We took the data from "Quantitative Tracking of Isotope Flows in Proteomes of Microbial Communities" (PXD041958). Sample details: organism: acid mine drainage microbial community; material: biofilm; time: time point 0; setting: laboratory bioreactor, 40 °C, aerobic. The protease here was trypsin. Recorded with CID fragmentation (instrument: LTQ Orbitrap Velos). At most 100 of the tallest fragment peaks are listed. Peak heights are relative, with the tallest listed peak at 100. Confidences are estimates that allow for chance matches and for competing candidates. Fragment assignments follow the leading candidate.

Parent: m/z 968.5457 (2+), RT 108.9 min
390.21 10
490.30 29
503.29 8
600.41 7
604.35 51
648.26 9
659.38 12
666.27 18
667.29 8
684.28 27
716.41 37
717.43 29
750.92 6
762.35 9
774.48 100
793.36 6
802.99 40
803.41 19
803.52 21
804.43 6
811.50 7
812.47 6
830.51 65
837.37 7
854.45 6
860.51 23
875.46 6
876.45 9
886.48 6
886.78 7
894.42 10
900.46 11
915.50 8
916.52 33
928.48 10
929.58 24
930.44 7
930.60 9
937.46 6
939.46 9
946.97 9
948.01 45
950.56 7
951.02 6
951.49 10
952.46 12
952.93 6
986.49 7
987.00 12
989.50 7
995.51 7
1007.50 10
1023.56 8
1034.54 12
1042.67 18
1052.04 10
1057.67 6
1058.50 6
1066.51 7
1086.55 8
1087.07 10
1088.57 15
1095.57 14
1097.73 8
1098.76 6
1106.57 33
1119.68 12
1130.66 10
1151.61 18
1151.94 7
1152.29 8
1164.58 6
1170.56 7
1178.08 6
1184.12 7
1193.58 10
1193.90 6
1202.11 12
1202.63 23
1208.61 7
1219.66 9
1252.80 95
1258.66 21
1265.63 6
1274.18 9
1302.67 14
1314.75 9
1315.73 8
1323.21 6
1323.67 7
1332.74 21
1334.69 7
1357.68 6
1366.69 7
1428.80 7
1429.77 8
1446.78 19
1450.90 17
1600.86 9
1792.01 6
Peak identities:
490.30 → y4
604.35 → y5
666.27 → b7-H2O
684.28 → b7
717.43 → y6
774.48 → y14++
802.99 → y15++
830.51 → y7
860.51 → y16++
894.42 → b9
929.58 → y8
1007.50 → b10
1042.67 → y9
1088.57 → b11-H2O
1106.57 → b11
1219.66 → b12
1252.80 → y11
1332.74 → b13
1429.77 → b14-NH3
1446.78 → b14
1450.90 → y13
Match: SEDGPPTPLLVLINPVFK 0.99
Mods: none | Molecular formula: C91H146N20O26 | Monoisotopic mass: 1935.0717 Da | Precursor mass error: +2.6 ppm | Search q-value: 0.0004 | Order taken from the database: S1-E2, P6-T7, P8-L9, P15-K18